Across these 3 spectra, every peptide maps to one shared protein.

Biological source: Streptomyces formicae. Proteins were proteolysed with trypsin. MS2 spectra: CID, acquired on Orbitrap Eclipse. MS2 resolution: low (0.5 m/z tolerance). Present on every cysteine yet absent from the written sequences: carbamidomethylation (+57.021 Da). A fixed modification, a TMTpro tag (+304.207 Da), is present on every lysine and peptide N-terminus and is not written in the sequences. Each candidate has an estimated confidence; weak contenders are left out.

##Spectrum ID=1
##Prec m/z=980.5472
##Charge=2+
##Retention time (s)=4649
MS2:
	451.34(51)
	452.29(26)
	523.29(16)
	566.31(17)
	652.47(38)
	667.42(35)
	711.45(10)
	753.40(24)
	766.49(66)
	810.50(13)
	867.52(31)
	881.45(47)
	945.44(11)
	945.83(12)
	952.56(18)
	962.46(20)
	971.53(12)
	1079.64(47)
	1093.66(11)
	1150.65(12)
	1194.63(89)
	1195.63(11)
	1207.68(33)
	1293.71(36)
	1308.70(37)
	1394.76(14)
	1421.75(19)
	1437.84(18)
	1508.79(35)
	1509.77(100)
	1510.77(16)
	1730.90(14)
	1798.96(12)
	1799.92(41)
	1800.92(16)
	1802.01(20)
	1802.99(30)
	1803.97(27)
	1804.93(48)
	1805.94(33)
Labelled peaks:
ion	m/z
y1	451.34
b1	452.29
b2	523.29
y2	566.31
b3	652.47
y3	667.42
b4	753.40
y4	766.49
b5	810.50
b6	867.52
y5	881.45
a7	952.56
b7-H2O or y6-H2O	962.46
parent-H2O++	971.53
b8	1079.64
y7	1093.66
y8	1150.65
b9	1194.63
b9 isotope	1195.63
y9	1207.68
b10	1293.71
y10	1308.70
b11	1394.76
y11	1437.84
y12	1508.79
b12	1509.77
b12 isotope	1510.77
Potential peptides:
1. FAETGGLVDVTDK (99%)

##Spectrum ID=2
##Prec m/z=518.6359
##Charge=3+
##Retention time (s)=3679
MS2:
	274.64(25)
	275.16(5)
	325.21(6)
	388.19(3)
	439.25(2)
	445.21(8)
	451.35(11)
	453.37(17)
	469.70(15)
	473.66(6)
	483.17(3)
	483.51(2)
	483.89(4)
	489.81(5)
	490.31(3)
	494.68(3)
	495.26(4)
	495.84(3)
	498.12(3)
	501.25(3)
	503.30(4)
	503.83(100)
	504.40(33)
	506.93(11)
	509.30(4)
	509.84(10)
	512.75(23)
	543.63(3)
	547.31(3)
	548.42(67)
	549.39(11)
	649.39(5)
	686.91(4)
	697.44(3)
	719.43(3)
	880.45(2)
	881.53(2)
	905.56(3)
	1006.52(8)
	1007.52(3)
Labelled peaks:
ion	m/z
y2++ or b3++	274.64
y3++	325.21
y1	451.35
b6++	453.37
y6++ or b7++	503.83
parent-H2O+++	512.75
y2	548.42
y2 isotope	549.39
y3	649.39
b5	719.43
b6	905.56
Potential peptides:
1. SVGGNWTPK (98%)

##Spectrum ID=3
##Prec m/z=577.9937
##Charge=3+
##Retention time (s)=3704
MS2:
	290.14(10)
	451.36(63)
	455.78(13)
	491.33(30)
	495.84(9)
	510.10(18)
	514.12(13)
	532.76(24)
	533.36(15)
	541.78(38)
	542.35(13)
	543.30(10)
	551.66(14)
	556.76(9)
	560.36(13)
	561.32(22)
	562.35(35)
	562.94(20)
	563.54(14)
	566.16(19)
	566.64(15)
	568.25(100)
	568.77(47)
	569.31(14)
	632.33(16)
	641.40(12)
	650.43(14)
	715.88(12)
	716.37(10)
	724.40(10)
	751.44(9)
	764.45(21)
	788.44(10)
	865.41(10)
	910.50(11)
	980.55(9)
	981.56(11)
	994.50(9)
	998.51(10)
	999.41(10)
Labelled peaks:
ion	m/z
y1	451.36
b4++	455.78
b5++	491.33
b6++	541.78
y2-H2O	561.32
y2-NH3	562.35
a2 or b7-H2O++	568.25
y7++	568.77
y3-H2O or b8-H2O++	632.33
b8++	641.40
y3	650.43
b3	724.40
y4	751.44
b4	910.50
b5	981.56
Potential peptides:
1. YQQWATAQK (99%)

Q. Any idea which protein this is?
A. Sugar ABC transporter, sugar-binding protein (KY5_1999c, A0A291Q6B2).

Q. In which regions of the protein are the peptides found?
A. YQQWATAQK (76-84), FAETGGLVDVTDK (111-123), SVGGNWTPK (276-284).

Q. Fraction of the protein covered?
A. The protein has 433 residues and they cover 31 of them (7%).